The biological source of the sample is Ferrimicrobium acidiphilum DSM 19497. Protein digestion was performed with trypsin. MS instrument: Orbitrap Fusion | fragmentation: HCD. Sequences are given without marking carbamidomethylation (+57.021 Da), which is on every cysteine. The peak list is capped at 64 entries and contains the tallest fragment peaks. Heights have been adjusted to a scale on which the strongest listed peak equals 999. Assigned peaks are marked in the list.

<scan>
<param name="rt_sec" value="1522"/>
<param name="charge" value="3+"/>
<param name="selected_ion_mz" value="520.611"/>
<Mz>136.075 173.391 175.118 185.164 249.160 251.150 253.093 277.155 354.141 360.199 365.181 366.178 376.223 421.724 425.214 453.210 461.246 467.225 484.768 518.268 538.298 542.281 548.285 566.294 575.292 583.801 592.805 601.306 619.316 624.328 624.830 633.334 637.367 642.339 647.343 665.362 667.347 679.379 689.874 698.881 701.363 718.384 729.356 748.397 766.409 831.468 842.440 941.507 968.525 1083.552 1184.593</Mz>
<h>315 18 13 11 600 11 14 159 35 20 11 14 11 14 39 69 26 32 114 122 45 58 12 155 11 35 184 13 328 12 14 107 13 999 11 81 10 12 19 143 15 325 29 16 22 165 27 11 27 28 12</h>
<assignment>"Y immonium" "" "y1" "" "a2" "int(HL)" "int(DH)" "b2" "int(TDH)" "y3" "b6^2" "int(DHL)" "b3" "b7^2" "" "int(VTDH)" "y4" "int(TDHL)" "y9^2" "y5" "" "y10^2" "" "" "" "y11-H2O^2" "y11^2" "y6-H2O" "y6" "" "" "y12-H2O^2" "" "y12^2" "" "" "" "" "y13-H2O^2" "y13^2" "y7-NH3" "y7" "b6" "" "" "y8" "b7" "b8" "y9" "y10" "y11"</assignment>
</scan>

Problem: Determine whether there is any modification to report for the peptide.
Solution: No modification to report.

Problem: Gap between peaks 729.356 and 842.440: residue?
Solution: The match is leucine or isoleucine (L/I): gap 113.084, residue mass 113.084.

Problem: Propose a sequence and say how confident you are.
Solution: YIVTDHLVTGTANR
Estimated probability: 99%
Runners-up: -